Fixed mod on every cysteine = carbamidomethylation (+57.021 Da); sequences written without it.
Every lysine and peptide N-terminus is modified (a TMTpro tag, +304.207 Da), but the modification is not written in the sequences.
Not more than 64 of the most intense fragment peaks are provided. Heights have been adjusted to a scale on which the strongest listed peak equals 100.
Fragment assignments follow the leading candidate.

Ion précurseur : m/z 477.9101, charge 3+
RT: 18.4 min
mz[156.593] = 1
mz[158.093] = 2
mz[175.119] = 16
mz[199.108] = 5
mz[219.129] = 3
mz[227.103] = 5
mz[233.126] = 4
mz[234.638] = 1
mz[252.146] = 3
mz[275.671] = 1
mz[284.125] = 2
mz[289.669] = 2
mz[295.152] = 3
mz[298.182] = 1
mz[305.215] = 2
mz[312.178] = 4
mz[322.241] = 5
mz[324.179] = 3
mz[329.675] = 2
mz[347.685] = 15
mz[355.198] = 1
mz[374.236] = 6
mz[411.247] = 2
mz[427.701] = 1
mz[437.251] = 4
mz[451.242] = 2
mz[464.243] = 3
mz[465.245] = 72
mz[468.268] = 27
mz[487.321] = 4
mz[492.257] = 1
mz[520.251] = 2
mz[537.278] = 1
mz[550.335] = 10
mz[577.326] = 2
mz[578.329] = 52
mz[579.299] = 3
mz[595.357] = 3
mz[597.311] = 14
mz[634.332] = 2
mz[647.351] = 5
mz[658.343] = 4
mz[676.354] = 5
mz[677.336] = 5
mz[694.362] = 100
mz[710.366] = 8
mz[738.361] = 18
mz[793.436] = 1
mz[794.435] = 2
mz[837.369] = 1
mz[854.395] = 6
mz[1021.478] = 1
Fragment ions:
- y1+, 175.12
- y2+, 312.18
- y2++, 156.59
- y3+, 411.25
- y4+, 468.27
- y4++, 234.64
- y5+, 597.31
- y6+, 694.36
- y6++, 347.69
- y7+, 854.40
- y7++, 427.70
- b1+, 465.25
- b2+, 578.33
- b3+, 738.36
- b6+, 1021.48
- y1-NH3+, 158.09
- y2-NH3+, 295.15
- y4-NH3+, 451.24
- y5-H2O+, 579.30
- y6-H2O+, 676.35
- y6-NH3+, 677.34
- y7-NH3+, 837.37
- a1+, 437.25
- a2+, 550.34
- a3+, 710.37
- internal-PE-CO, 199.11
- internal-PE, 227.10
- internal-PEG, 284.13
- internal-PEGVH, 520.25
- intact tag, 305.22
Putative peptide: CLCPEGVHR [high, 99%]
Elemental formula: C53[13C]7H99N17[15N]2O17S2
Error: +0.1 ppm
Bonds covered: 8 of 8
Protein: CDP-diacylglycerol--glycerol-3-phosphate 3-phosphatidyltransferase, mitochondrial (Pgs1, Q8BHF7)
Residues: 68-76
Organism: Mus musculus
Cleavage: one end was not made by the enzyme
Stretches of unproven order: none

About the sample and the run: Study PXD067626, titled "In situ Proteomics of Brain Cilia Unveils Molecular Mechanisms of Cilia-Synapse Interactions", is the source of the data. Source organism: Mus musculus. Sample conditions: extract: streptavidin-enriched biotinylated proteins; fraction: fraction 5. Enzymatic digestion was performed using trypsin. Fragmentation was done with HCD.